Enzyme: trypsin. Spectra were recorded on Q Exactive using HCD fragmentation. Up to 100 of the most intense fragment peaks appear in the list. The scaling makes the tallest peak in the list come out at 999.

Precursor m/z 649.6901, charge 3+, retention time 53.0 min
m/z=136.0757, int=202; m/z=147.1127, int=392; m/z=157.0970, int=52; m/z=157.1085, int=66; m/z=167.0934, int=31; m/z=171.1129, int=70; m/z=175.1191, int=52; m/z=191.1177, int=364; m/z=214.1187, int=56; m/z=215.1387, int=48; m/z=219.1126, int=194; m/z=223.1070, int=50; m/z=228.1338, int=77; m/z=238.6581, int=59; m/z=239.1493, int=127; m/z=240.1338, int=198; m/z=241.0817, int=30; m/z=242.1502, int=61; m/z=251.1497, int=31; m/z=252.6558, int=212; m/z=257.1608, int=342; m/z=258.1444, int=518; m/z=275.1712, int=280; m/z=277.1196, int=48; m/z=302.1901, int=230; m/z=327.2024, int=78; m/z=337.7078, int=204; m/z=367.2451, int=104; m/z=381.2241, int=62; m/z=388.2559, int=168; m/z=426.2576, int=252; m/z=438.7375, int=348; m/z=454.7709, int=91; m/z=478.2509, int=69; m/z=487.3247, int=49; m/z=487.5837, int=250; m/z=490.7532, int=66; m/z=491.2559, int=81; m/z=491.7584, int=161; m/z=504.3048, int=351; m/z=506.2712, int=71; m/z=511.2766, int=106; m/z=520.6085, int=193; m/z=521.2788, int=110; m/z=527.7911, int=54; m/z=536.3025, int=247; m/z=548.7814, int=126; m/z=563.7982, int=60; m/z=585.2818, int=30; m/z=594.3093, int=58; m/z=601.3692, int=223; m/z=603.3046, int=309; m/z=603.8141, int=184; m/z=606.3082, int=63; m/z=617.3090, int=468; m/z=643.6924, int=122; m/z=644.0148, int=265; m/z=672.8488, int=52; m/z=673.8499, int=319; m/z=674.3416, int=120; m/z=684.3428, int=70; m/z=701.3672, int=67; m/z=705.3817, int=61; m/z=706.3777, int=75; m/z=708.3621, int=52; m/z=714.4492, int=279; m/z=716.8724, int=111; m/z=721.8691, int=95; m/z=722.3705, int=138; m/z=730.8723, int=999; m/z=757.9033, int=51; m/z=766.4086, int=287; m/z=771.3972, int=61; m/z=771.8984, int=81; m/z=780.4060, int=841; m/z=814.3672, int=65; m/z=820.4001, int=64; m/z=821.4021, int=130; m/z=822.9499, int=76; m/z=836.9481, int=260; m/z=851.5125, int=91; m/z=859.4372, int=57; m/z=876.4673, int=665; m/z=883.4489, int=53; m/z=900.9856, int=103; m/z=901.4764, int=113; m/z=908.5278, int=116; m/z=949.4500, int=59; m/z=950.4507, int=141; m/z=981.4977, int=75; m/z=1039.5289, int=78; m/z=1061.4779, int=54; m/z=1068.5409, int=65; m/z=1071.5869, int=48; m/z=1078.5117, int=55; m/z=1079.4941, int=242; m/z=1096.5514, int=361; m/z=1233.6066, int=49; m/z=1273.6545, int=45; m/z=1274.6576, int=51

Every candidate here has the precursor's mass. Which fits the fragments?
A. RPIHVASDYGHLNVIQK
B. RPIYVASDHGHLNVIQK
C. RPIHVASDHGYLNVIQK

Select A (RPIHVASDYGHLNVIQK). Matches (b and y ions) = 32 for A, 21 for B and 26 for C.

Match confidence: 0.99
What each peak is: {"y1": 147.1127, "y2": 275.1712, "y3": 388.2559, "y4": 487.3247, "y5": 601.3692, "y6": 714.4492, "y7": 851.5125, "y7++": 426.2576, "y8": 908.5278, "y8++": 454.7709, "y9": 1071.5869, "y9++": 536.3025, "y11": 1273.6545, "y12++": 672.8488, "b3": 367.2451, "b4": 504.3048, "b4++": 252.6558, "b5++": 302.1901, "b6++": 337.7078, "b7++": 381.2241, "b8": 876.4673, "b8++": 438.7375, "b9": 1039.5289, "b10": 1096.5514, "b10++": 548.7814, "b11": 1233.6066, "b11++": 617.3090, "b12++": 673.8499, "b13++": 730.8723, "b14++": 780.4060, "b15++": 836.9481, "b16++": 900.9856, "y2-H2O": 257.1608, "y2-NH3": 258.1444, "y9-NH3++": 527.7911, "b3-H2O++": 175.1191, "b8-NH3": 859.4372, "b13-H2O++": 721.8691, "b14-H2O++": 771.3972, "b14-NH3++": 771.8984, "precursor-H2O+++": 643.6924, "precursor-NH3+++": 644.0148, "VA internal": 171.1129, "NV internal": 214.1187, "LN internal": 228.1338, "IQ internal": 242.1502, "IH internal": 251.1497, "LNV internal": 327.2024, "immonium Y": 136.0757, "b13-H2O++ M+1": 722.3705, "y11 M+1": 1274.6576}